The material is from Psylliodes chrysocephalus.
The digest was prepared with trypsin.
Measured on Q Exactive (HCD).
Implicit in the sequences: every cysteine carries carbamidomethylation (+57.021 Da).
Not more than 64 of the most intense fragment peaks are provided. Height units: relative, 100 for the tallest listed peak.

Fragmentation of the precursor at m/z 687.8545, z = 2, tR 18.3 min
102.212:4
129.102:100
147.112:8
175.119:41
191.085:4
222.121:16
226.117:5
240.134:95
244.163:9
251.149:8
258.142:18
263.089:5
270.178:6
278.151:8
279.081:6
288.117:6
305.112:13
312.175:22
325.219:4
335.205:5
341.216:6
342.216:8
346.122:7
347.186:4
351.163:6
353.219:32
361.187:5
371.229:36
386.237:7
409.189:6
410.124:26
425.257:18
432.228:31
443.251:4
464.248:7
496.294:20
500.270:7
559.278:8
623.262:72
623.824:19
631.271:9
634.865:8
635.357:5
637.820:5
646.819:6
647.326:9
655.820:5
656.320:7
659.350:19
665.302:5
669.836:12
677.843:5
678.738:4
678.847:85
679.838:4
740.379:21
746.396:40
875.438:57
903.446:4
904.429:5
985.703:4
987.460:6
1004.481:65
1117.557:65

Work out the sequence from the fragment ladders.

The uncharged mass of the precursor at m/z 687.8545 (2+) is 1373.694 Da.

y series read C-terminus first; origin at water plus a proton (19.018):
y1 175.119: +156.101 = R
y2 312.175: +137.056 = H
y3 425.257: +113.082 = L/I
y4 496.294: +71.037 = A
y5 659.350: +163.056 = Y
y6 746.396: +87.046 = S
y7 875.438: +129.042 = E
y8 1004.481: +129.043 = E
y9 1117.557: +113.076 = L/I
Last y ion to whole peptide (MH+): 257.14 = a gap (could be E + K, or R + T, in either order)

b series, reading in from the N-terminus, initial value a proton (1.007):
b2 258.142: +257.135 = a gap (could be A + W, or E + K, or R + T, in either order)
b3 371.229: +113.087 = L/I
b4 500.270: +129.041 = E

These singly charged ions give only part of the sequence: (257.135 Da)LEESYALHR. I and L are not distinguished.

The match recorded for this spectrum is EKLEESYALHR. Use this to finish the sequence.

EK accounts for the 257.135 gap (calc. 257.138).
The whole peptide comes to 1373.694 Da, against 1373.694 measured.

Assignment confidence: 0.99
Fragment ions:
- y1, 175.119
- y2, 312.175
- y3, 425.257
- y4, 496.294
- y5, 659.350
- y6, 746.396
- y7, 875.438
- y8, 1004.481
- y9, 1117.557
- y9²⁺, 559.278
- b2, 258.142
- b3, 371.229
- b4, 500.270
- y8-NH3, 987.460
- b2-H2O, 240.134
- b3-H2O, 353.219
- prec-H2O²⁺, 678.847
- internal LH, 251.149
- internal EES, 346.122